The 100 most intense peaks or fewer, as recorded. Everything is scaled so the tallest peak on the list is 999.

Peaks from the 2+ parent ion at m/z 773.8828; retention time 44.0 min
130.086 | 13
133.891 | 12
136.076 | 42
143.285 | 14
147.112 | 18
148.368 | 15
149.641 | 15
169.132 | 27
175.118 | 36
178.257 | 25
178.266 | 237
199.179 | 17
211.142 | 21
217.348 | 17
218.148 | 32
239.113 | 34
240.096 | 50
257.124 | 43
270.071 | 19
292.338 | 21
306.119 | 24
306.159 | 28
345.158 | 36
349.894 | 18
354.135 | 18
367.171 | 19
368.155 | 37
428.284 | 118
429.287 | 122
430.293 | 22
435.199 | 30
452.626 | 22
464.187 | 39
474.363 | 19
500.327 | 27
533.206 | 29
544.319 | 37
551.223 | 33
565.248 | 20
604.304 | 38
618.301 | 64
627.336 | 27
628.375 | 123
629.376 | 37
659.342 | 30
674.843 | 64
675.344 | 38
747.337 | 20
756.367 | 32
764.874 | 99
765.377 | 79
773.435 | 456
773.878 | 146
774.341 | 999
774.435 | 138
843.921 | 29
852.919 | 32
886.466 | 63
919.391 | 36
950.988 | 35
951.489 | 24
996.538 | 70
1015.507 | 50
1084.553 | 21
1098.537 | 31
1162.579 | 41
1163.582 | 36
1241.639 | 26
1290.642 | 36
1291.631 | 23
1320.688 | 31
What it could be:
#1 QQQFENLDQQLR (0.90)
Monoisotopic mass: 1545.7536 Da | Precursor mass error: -1.6 ppm
Fragment annotation: 773.878 -> prec(2+) | 764.874 -> prec-H2O(2+) | 765.377 -> prec-H2O(2+)+i | 886.466 -> y7 | 1015.507 -> y8 | 240.096 -> b2-NH3 | 257.124 -> b2 | 1162.579 -> y9 | 368.155 -> b3-NH3 | 544.319 -> y4 | 1163.582 -> y9+i | 175.118 -> y1 | 1290.642 -> y10 | 239.113 -> b2-H2O | 659.342 -> y5 | 367.171 -> b3-H2O

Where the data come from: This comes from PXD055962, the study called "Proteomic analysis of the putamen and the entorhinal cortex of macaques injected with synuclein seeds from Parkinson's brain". Sample details: organism: Papio (baboon). The protein sample was treated with trypsin for digestion. Tandem mass spectra were obtained on Orbitrap Fusion Lumos by means of HCD fragmentation.